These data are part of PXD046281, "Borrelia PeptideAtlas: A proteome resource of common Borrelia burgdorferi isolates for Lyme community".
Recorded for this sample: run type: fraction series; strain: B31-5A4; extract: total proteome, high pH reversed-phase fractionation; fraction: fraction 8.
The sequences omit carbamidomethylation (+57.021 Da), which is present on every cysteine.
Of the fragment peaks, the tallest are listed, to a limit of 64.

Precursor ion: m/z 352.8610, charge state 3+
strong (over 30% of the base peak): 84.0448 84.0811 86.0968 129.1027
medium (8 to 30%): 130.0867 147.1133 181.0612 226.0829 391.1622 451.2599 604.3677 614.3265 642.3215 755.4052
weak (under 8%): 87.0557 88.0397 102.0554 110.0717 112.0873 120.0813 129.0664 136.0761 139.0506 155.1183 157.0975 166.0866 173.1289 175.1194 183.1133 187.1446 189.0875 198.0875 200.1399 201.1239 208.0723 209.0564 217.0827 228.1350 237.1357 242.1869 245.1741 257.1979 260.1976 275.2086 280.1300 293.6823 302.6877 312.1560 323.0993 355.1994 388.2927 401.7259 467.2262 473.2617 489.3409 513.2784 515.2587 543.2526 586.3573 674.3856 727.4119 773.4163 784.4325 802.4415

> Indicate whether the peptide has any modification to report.
Affirmative: cyclisation to pyroglutamate on the N-terminus.

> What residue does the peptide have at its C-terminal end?
Lysine, K.

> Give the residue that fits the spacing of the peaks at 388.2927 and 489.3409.
Observed 101.0482, residue mass 101.0477, matched to threonine (T).

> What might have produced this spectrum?
(pyro)-ENNIDTLKK, very strong, 99%

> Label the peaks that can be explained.
  147.1133 y1+ +K
  275.2086 y2+ +K
  388.2927 y3+ +L
  489.3409 y4+ +T
  245.1741 y4++
  604.3677 y5+ +D
  302.6877 y5++
  226.0829 b2+ +(pyro)-EN
  129.1027 y1-H2O+
  130.0867 y1-NH3+
  257.1979 y2-H2O+
  586.3573 y5-H2O+
  293.6823 y5-H2O++
  208.0723 b2-H2O+
  209.0564 b2-NH3+
  323.0993 b3-NH3+
  84.0448 a1+
  198.0875 a2+
  84.0811 imm(K-NH3)
  86.0968 imm(L/I)
  87.0557 imm(N)
  88.0397 imm(D)
  102.0554 imm(E)

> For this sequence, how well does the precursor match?
Calculated m/z 352.8610 implies an error of 0.0 ppm.

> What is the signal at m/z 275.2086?
m/z 275.2086 is assigned as y2+, that is, the last 2 residues (KK), charge 1+.